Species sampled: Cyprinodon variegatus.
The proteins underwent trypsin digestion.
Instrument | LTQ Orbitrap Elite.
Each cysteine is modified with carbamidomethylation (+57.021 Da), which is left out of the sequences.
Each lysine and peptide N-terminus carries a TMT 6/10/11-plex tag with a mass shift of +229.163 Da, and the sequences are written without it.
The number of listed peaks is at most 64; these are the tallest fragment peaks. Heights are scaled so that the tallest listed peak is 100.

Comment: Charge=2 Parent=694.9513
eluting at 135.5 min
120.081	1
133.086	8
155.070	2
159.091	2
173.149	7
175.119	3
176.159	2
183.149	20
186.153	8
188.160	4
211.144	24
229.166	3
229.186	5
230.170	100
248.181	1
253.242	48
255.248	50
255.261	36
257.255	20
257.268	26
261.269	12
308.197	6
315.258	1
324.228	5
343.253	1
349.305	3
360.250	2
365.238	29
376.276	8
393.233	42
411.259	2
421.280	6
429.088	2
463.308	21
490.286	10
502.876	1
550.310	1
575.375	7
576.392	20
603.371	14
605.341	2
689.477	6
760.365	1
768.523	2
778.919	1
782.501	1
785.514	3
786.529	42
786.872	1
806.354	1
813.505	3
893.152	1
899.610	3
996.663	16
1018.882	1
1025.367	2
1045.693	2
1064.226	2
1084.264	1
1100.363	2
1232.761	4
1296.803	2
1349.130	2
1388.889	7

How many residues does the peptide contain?
Number of residues: 8.

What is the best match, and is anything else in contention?
YPLPLISK - high

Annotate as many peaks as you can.
230.17 = whole tag, 308.20 = internal PLP, 324.23 = internal LPL, 365.24 = a1, 376.28 = y1, 393.23 = b1, 411.26 = internal PLIS, 421.28 = internal PLPL, 463.31 = y2, 490.29 = b2, 575.38 = a3, 576.39 = y3, 603.37 = b3, 689.48 = y4, 768.52 = y5-H2O, 785.51 = a5, 786.53 = y5, 813.51 = b5, 899.61 = y6, 996.66 = y7, 1388.89 = prec